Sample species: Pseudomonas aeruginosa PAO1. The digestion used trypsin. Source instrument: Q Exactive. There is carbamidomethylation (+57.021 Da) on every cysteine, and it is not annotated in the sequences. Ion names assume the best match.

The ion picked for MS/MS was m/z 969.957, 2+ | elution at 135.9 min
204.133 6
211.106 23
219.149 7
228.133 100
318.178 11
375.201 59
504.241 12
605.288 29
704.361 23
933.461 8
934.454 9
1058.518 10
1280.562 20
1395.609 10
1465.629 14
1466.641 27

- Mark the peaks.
  204.133 -> y(2) | 318.178 -> y(3) | 504.241 -> y(5) | 605.288 -> y(6) | 704.361 -> y(7) | 933.461 -> y(9) | 1465.629 -> y(13) | 228.133 -> b(2) | 375.201 -> b(3) | 211.106 -> b(2)-17

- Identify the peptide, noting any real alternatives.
  VQFVADCWTQVTDANGK
Reliability: 99%

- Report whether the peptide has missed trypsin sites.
  There are none.